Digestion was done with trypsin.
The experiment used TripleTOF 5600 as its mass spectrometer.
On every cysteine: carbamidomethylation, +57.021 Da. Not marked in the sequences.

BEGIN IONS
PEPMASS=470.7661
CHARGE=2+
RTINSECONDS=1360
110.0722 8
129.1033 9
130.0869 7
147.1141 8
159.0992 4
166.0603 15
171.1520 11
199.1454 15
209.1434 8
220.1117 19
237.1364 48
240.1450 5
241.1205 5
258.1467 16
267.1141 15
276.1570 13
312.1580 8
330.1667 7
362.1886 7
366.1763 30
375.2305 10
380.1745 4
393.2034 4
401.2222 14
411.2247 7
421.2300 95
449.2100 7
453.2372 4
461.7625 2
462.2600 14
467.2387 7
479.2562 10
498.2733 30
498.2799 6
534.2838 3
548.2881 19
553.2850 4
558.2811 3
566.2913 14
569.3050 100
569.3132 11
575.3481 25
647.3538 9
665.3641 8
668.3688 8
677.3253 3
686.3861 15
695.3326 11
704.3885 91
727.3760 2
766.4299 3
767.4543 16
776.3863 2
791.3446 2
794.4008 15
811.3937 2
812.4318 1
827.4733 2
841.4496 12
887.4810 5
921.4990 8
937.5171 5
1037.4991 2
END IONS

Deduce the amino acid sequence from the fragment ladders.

The uncharged mass of the precursor at m/z 470.7661 (2+) is 939.518 Da.

y series (read from the C-terminus; start 19.018, water plus a proton):
y1 147.1141: +128.0963 = K
y2 276.1570: +129.0429 = E
y3 375.2305: +99.0735 = V
y4 462.2600: +87.0295 = S
y5 575.3481: +113.0881 = L/I
y6 704.3885: +129.0404 = E
y7 841.4496: +137.0611 = H
MH+ exceeds the last y ion by 99.08, corresponding to V

For the b series, read from the N-terminus and start from a proton (1.007):
b2 237.1364: +236.1291 = possibly H + V
b3 366.1763: +129.0399 = E
b4 479.2562: +113.0799 = L/I
b5 566.2913: +87.0351 = S
b6 665.3641: +99.0728 = V
b7 794.4008: +129.0367 = E
Delta mass, final b ion to full peptide (MH+ minus water): 128.11 = K

Match = VHEISVEK, mass (calc.) = 939.503 Da. Note that the steps do not separate L from I.

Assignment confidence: 99%
Peak identities:
110.07,imm H
129.10,y1-18
130.09,y1-17
147.11,y1
209.14,a2
237.14,b2
258.15,y2-18
276.16,y2
312.16,int EIS-18
330.17,int EIS
366.18,b3
375.23,y3
421.23,y7^2
461.76,precursor-18^2
462.26,y4
479.26,b4
548.29,b5-18
566.29,b5
575.35,y5
647.35,b6-18
665.36,b6
686.39,y6-18
704.39,y6
776.39,b7-18
794.40,b7
841.45,y7